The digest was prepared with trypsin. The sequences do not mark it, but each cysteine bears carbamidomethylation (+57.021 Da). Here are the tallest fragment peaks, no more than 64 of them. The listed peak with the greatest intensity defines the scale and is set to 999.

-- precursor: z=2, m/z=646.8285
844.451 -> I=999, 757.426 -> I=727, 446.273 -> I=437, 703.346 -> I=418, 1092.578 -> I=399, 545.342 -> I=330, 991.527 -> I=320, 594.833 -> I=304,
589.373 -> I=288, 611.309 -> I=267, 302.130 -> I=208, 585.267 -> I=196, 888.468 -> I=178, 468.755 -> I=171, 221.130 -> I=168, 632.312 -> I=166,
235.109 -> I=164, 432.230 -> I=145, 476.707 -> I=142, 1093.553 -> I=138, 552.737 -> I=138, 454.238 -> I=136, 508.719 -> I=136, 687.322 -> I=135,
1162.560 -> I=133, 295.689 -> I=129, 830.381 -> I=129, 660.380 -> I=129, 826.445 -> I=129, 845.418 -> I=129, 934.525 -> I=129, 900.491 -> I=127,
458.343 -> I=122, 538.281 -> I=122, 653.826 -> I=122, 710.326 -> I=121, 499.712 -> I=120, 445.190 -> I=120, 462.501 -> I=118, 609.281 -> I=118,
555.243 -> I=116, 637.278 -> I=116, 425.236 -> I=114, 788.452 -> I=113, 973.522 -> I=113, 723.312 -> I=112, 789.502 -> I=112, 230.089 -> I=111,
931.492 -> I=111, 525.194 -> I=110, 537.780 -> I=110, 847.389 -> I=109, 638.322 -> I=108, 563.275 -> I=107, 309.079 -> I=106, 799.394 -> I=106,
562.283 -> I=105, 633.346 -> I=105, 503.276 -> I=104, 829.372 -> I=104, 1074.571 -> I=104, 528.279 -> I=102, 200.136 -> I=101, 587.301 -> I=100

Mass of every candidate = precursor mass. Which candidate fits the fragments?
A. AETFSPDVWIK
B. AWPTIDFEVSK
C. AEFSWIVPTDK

A, AETFSPDVWIK. Match counts for b and y ions: 10 for A, 1 for B and 2 for C.

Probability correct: 0.99
Fragment matches:
844.45 y7
757.43 y6
446.27 y3
1092.58 y9
545.34 y4
991.53 y8
611.31 y10^2+
302.13 b3
235.11 int. FS
660.38 y5
826.45 y7-H2O
538.28 y9-NH3^2+
973.52 y8-H2O
537.78 y9-H2O^2+
847.39 b8
638.32 precursor-NH3^2+
829.37 b8-H2O
1074.57 y9-H2O